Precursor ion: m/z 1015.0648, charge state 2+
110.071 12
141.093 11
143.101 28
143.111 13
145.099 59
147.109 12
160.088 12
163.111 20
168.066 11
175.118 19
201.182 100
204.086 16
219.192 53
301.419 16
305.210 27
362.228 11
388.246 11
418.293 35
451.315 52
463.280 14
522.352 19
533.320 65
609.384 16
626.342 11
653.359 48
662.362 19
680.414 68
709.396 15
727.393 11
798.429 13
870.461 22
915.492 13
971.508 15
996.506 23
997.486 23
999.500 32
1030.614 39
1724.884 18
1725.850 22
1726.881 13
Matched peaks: y1 = 451.315; y2 = 522.352; y3 = 609.384; y4 = 680.414; y8 = 1030.614; b1 = 418.293; b2 = 533.320; b3 = 662.362; b5 = 870.461; b6 = 999.500; a6 = 971.508; immonium H = 110.071; cleaved tag = 305.210
Peptide call: [iTRAQ8plex]-LN[Deamidated]EAHEPGPVASAK[iTRAQ8plex]
P(correct): 0.99
Modifications: an iTRAQ 8-plex tag on the N-terminus, deamidation on N2 and an iTRAQ 8-plex tag on K14; Elemental formula: C75[13C]14H145N23[15N]2O28; Monoisotopic mass: 2028.1101 Da; Mass error: +2.4 ppm; Intensity explained: 41%; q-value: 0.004; From protein: Fasciclin-2 (C7M84_001105, A0A3R7QIP8); Species: Penaeus vannamei; Precursor neutral mass: 2028.115 Da; Residues the ladder does not order: A4-H5, P7-V10

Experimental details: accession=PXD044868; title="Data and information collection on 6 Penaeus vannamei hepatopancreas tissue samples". Sample: Penaeus vannamei. The sample: material: hepatopancreas; treatment: white spot syndrome virus infection; time: 12 h post infection. Proteins were cut into peptides with trypsin. These spectra were measured on Q Exactive HF.